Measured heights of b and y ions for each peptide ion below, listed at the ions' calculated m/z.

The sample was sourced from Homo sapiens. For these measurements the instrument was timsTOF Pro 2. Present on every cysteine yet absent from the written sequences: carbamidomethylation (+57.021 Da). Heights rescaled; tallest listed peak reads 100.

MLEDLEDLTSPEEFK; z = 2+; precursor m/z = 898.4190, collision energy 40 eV
(245.1318,46.8) [b2]
(374.1744,18.2) [b3]
(423.2238,39.7) [y3]
(489.2014,26.2) [b4]
(602.2854,34.9) [b5]
(649.3192,51.6) [y5]
(731.3280,36.5) [b6]
(736.3512,100.0) [y6]
(837.3989,35.7) [y7]
(846.3550,16.7) [b7]
(950.4829,19.0) [y8]
(1065.5099,39.7) [y9]
(1147.5187,22.2) [b10]
(1194.5525,19.8) [y10]
(1307.6366,30.2) [y11]

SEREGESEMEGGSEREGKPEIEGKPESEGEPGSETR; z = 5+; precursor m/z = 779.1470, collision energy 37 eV
(323.6614,80.2) [y6(2+)]
(549.2627,18.2) [y5]
(637.7784,81.8) [y12(2+)]
(646.3155,72.7) [y6]
(688.2897,44.6) [b6]
(832.3795,29.8) [y8]
(904.3643,62.0) [b8]
(915.9213,100.0) [y17(2+)]
(982.9161,66.1) [b18(2+)]
(1035.4048,56.2) [b9]
(1048.4541,46.3) [y10]

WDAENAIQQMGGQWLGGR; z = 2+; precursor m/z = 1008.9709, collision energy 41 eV
(289.1619,67.5) [y3]
(373.1506,100.0) [b3]
(502.1932,78.3) [b4]
(588.3253,84.3) [y5]
(616.2361,80.7) [b5]
(687.2733,55.4) [b6]
(716.3839,56.6) [y6]
(800.3574,89.2) [b7]
(830.4268,60.3) [y8]
(928.4159,54.2) [b8]
(961.4672,78.3) [y9]
(1056.4745,51.8) [b9]
(1089.5259,51.8) [y10]
(1217.5844,12.0) [y11]
(1244.5365,51.8) [b11]
(1330.6685,47.0) [y12]
(1401.7056,51.8) [y13]
(1515.7485,41.0) [y14]
(1615.6958,57.8) [b14]